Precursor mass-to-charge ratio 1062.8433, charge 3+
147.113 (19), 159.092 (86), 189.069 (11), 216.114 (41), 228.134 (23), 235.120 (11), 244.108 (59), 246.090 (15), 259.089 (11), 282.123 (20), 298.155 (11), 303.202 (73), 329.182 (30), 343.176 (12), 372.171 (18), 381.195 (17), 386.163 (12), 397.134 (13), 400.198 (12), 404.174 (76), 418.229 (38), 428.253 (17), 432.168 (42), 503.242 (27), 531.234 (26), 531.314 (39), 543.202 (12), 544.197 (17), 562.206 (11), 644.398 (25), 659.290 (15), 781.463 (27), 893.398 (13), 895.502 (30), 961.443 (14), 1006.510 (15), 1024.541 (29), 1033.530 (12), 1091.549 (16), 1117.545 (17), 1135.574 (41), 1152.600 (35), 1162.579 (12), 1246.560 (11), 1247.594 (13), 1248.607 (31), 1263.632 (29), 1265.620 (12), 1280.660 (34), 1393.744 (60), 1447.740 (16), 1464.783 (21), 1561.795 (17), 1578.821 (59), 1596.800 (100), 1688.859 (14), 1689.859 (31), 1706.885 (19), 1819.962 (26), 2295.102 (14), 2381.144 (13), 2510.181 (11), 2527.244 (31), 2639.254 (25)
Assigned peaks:
* 147.11 = y1
* 303.20 = y3
* 418.23 = y4
* 531.31 = y5
* 644.40 = y6
* 781.46 = y7
* 895.50 = y8
* 1024.54 = y9
* 1152.60 = y10
* 1280.66 = y11
* 1393.74 = y12
* 1464.78 = y13
* 1578.82 = y14
* 1706.89 = y15
* 1819.96 = y16
* 2381.14 = y21
* 189.07 = b2
* 246.09 = b3
* 432.17 = b4
* 531.23 = b5
* 659.29 = b6
* 893.40 = b8
* 1135.57 = y10-NH3
* 1263.63 = y11-NH3
* 1447.74 = y13-NH3
* 1561.80 = y14-NH3
* 1688.86 = y15-H2O
* 1689.86 = y15-NH3
* 2639.25 = y23-NH3
* 404.17 = a4
* 503.24 = a5
* 216.11 = internal GW-CO
* 228.13 = internal VQ
* 244.11 = internal GW
* 343.18 = internal GWV
* 159.09 = imm(W)
Top hit: GMGWVQFSSEEELQNALQQENHIIDGVK, probability 99%
Modifications: none | Precursor error: -0.2 ppm | Organism: Cricetulus griseus | Precursor neutral mass: 3185.508 Da | Order not shown by the fragments: G1-M2, S9-E12, G26-V27

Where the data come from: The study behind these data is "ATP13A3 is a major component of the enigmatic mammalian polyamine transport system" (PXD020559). The sample is from Cricetulus griseus. Conditions of this sample: strain: CHO cells; material: cells; extract: membrane fraction. The sample was digested using trypsin. The experiment used Q Exactive HF as its mass spectrometer. Fragment peaks have been charge-reduced to 1+ wherever their charge could be determined.